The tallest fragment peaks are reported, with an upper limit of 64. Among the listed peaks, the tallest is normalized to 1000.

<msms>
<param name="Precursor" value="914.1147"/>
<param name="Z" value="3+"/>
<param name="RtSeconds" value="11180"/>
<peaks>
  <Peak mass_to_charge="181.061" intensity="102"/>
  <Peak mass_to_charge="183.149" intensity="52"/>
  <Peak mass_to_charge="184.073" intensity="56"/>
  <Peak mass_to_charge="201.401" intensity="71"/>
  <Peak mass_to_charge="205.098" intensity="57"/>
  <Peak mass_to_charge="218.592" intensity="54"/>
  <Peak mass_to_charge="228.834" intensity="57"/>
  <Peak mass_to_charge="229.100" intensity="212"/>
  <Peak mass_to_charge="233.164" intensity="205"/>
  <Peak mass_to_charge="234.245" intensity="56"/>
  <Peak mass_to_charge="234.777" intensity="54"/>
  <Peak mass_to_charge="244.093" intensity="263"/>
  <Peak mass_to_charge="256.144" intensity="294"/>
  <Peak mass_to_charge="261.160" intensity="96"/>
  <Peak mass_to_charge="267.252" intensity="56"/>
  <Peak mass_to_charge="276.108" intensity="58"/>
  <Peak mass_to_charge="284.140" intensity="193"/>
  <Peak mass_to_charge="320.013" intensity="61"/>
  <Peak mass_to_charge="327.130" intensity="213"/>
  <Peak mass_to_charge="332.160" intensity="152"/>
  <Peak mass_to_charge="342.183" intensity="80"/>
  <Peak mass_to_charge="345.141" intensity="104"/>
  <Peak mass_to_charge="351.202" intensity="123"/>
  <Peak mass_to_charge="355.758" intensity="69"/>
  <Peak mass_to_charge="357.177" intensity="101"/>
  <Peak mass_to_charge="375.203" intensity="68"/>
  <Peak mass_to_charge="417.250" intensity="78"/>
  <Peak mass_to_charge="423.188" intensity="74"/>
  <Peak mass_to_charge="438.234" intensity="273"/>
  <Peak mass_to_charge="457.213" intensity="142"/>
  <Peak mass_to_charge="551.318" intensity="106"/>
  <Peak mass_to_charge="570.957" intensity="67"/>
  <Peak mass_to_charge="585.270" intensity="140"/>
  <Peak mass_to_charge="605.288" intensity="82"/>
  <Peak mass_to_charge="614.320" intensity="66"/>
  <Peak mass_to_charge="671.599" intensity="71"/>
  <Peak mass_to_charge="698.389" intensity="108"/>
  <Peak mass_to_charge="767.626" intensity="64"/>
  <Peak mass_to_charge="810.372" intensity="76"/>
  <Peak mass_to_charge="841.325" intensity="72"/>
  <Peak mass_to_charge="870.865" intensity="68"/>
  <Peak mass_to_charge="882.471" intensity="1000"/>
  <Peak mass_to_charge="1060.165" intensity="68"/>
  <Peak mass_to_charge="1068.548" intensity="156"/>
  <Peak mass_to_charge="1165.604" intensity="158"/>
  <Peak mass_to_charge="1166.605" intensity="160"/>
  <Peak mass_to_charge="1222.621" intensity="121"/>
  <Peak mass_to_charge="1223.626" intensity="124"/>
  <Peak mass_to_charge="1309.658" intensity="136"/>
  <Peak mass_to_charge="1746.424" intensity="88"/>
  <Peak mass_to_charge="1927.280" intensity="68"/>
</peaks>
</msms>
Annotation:
205.098  internal-GF
229.100  internal-PM
233.164  a2
244.093  internal-NE
256.144  internal-PW-CO
261.160  b2
284.140  internal-PW
327.130  internal-NET-H2O
332.160  internal-PSF
342.183  internal-PML
345.141  internal-NET
351.202  y3
357.177  internal-LNE
375.203  b3
438.234  y4
457.213  internal-PMLD
551.318  y5
585.270  internal-PMLDQ
605.288  b5
698.389  y6
882.471  y8
1068.548  y9
1165.604  y10
1166.605  y10 13C
1222.621  y11
1223.626  y11 13C
1309.658  y12
Top hit: FLNETPMLDQLESGPWPSFISGFK, 0.99
Mass error: -1.2 ppm | Share of listed intensity explained: 75% | From protein: Sulfite reductase, dissimilatory-type, alpha subunit (dsrA-1, Q8K5E9) | Species: Chlorobaculum tepidum | Precursor neutral mass: 2739.322 Da

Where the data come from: Source organism: Chlorobaculum tepidum TLS. The protease used was trypsin. Fragmentation was done with HCD.